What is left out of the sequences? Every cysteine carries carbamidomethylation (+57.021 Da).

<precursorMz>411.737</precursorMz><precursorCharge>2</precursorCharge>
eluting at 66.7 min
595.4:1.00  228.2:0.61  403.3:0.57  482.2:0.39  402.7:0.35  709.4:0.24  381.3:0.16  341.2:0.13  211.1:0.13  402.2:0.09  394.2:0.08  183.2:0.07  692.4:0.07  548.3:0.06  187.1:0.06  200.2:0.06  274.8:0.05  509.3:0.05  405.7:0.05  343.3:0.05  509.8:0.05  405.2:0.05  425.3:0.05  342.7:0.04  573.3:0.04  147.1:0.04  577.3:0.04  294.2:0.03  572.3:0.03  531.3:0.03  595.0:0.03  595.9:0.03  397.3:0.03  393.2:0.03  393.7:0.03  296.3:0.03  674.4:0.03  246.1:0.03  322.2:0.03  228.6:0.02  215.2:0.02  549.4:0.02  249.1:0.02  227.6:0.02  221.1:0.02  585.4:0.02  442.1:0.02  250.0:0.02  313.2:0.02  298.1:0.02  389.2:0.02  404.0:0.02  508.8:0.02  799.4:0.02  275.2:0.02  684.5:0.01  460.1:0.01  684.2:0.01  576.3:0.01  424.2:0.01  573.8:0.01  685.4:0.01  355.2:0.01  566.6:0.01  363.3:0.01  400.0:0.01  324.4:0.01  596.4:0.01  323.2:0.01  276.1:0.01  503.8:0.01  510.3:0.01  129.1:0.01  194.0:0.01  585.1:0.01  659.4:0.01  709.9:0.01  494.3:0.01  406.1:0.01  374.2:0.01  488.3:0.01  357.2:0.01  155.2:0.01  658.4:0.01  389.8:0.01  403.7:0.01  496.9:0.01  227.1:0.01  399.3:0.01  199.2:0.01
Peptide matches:
- LNLTSFK [0.99]
Formula: C38H63N9O11
Calculated mass: 821.4647 Da
Matched intensity: 58%
Taxon: Prymnesium parvum
Measured neutral mass: 821.459 Da
Peak identities:
* 147.1 = y1
* 294.2 = y2
* 381.3 = y3
* 482.2 = y4
* 595.4 = y5
* 709.4 = y6
* 228.2 = b2
* 341.2 = b3
* 577.3 = y5-H2O
* 692.4 = y6-NH3
* 211.1 = b2-NH3
* 425.3 = b4-NH3
* 200.2 = a2
* 402.7 = p-H2O++

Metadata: In terms of species, the sample is from Prymnesium parvum. Sample conditions: strain: 12B1; material: lyophilized cell pellet; extract: tryptic peptides (urea/SDS lysate). The proteins were cleaved with trypsin. Instrument used: Orbitrap Fusion. Fragmentation used: CID. MS2 resolution: low (0.5 m/z tolerance).